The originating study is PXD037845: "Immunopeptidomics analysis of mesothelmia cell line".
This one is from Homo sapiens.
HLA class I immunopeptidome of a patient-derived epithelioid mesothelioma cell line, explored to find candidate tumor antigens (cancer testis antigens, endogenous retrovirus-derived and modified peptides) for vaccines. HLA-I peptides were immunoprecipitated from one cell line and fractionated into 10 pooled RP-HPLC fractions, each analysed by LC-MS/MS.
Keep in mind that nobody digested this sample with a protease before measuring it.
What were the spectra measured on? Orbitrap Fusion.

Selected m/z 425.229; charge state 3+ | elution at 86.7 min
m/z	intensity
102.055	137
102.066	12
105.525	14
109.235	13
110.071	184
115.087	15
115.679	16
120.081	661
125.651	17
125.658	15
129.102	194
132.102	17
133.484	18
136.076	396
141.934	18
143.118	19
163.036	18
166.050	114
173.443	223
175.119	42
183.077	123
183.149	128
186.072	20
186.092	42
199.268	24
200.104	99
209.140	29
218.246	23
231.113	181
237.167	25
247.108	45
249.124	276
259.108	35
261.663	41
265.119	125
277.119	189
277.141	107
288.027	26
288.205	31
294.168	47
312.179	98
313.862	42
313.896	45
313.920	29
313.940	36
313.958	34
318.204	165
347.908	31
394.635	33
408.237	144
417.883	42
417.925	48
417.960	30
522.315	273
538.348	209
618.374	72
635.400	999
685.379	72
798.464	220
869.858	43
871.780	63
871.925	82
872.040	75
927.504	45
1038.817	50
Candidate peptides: {"AQFEYPIHRL": 0.99}
Cleavages seen: 7 of 9
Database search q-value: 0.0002
Protein's organism: Homo sapiens
Precursor neutral mass: 1272.665 Da
Assignments: 132.102 is y1; 288.205 is y2; 538.348 is y4; 635.400 is y5; 318.204 is y5 2+; 798.464 is y6; 927.504 is y7; 200.104 is b2; 408.237 is y3-NH3; 618.374 is y5-NH3; 183.077 is b2-NH3; 249.124 is int(FE-CO); 259.108 is int(FE-H2O); 277.119 is int(FE); 294.168 is int(HR); 102.055 is E immonium; 110.071 is H immonium; 120.081 is F immonium; 136.076 is Y immonium